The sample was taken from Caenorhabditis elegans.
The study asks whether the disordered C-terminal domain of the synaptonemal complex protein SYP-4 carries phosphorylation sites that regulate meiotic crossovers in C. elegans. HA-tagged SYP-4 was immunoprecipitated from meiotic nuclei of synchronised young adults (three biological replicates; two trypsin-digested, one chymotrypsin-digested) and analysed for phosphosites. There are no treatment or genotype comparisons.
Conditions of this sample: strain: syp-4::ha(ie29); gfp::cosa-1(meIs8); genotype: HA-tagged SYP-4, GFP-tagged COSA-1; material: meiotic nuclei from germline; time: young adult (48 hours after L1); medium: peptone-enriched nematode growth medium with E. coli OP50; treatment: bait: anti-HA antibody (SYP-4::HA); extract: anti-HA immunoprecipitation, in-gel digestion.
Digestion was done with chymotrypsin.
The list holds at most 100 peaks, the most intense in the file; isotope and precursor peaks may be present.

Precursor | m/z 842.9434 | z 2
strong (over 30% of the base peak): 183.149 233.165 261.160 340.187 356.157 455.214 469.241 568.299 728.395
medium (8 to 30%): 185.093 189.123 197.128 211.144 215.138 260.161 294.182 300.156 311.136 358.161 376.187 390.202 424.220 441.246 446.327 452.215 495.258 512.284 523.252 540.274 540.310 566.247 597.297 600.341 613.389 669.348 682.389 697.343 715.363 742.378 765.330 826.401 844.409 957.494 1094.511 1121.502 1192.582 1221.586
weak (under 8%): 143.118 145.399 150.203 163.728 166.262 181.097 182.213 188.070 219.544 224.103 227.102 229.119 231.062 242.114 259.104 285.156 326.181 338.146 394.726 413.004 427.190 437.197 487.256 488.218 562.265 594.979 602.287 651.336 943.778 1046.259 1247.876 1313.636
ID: FIEPIEDIPSGNIAGL - 0.90
Elemental formula: C77H121N17O25
Share of listed intensity explained: 50%
Protein: Elongation factor 2 (eef-2, P29691)
Taxon: Caenorhabditis elegans
Measured neutral mass: 1683.872 Da
Cleavage: one end was not made by the enzyme
Matched peaks: 189.123 is y2+, 260.161 is y3+, 728.395 is y8+, 261.160 is b2+, 390.202 is b3+, 487.256 is b4+, 600.341 is b5+, 957.494 is b8+, 469.241 is b4-H2O+, 826.401 is b7-H2O+, 233.165 is a2+, 224.103 is int. PSG-H2O, 242.114 is int. PSG, 259.104 is int. SGN, 285.156 is int. GNI, 340.187 is int. IEP, 356.157 is int. PSGN, 358.161 is int. IED, 455.214 is int. PIED, 568.299 is int. PIEDI